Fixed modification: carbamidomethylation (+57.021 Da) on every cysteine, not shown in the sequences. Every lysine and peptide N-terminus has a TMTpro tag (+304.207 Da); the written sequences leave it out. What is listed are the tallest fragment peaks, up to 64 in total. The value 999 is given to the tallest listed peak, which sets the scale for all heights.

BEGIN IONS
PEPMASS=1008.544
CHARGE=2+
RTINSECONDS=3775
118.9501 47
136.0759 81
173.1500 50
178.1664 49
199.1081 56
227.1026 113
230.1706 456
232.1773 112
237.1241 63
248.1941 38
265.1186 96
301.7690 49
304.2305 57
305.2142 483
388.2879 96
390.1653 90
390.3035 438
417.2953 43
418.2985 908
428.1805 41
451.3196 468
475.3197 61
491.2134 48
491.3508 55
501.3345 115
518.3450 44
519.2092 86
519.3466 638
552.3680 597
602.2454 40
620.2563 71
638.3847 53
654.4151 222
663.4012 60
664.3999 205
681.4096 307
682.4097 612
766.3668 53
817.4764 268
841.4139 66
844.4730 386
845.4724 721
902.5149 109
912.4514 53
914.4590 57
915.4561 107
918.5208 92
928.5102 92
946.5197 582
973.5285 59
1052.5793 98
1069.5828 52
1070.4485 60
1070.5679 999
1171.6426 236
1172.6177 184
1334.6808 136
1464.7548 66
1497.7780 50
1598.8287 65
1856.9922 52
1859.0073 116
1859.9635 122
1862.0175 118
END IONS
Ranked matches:
#1 LTYYTPEYETK 99%
Theoretical neutral mass: 2015.0749 Da | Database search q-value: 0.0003
Peak labels: 451.3196 y(1), 552.3680 y(2), 681.4096 y(3), 844.4730 y(4), 1070.5679 y(6), 1334.6808 y(8), 418.2985 b(1), 519.3466 b(2), 682.4097 b(3), 845.4724 b(4), 946.5197 b(5), 1172.6177 b(7), 663.4012 y(3)-H2O, 501.3345 b(2)-H2O, 664.3999 b(3)-H2O, 928.5102 b(5)-H2O, 390.3035 a(1), 491.3508 a(2), 654.4151 a(3), 817.4764 a(4), 918.5208 a(5), 199.1081 internal TP, 227.1026 internal PE, 237.1241 internal TY-CO, 265.1186 internal TY, 390.1653 internal PEY, 428.1805 internal TYY, 491.2134 internal YTPE, 519.2092 internal PEYE, 620.2563 internal PEYET, 136.0759 immonium Y, 305.2142 cleaved tag

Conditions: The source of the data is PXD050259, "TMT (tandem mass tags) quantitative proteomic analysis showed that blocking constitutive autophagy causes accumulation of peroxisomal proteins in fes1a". The biological material was derived from Arabidopsis thaliana. Experimental condition: material: seedlings; medium: MS solid medium. The enzyme used for digestion was trypsin. Fragment spectra were generated by HCD and measured on Q Exactive HF.